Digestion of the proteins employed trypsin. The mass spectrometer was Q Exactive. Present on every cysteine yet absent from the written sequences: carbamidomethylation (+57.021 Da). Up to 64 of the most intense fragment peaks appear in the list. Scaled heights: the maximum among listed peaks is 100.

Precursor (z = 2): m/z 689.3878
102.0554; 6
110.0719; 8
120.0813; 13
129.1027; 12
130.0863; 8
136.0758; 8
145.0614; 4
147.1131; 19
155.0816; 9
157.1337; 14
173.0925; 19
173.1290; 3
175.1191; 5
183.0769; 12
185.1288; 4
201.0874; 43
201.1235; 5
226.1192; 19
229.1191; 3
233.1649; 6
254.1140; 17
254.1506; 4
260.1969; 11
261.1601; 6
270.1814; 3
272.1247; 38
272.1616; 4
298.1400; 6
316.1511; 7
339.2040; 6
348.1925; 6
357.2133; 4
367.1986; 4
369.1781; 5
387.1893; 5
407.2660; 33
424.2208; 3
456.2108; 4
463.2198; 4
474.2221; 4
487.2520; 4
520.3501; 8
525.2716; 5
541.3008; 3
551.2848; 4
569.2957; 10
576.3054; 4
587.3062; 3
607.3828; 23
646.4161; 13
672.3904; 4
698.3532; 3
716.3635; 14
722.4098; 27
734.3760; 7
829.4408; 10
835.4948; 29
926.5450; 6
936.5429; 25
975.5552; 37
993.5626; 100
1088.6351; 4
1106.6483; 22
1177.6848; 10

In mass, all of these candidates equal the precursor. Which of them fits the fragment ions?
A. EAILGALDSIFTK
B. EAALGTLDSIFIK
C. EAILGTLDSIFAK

The peptide is EAALGTLDSIFIK (B). b and y ions matched in the spectrum: 3 for A, 13 for B and 3 for C.

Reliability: 99%
Matched peaks: a1 at 102.0554; F immonium at 120.0813; y1-H2O at 129.1027; y1-NH3 at 130.0863; y1 at 147.1131; int(AL-CO) at 157.1337; a2 at 173.0925; int(SI-CO) at 173.1290; b2-H2O at 183.0769; int(AL) at 185.1288; b2 at 201.0874; int(SI) at 201.1235; int(LD) at 229.1191; int(IF-CO) at 233.1649; b3-H2O at 254.1140; int(LGT-H2O) at 254.1506; y2 at 260.1969; int(IF) at 261.1601; b3 at 272.1247; int(LGT) at 272.1616; int(LDS-H2O) at 298.1400; int(LDS) at 316.1511; int(SIF) at 348.1925; b4-H2O at 367.1986; int(GTLD) at 387.1893; y3 at 407.2660; b5-H2O at 424.2208; int(DSIF) at 463.2198; y4 at 520.3501; b6-H2O at 525.2716; y5 at 607.3828; y6 at 722.4098; y7 at 835.4948; y8 at 936.5429; y9-H2O at 975.5552; y9 at 993.5626; y10-H2O at 1088.6351; y10 at 1106.6483; y11 at 1177.6848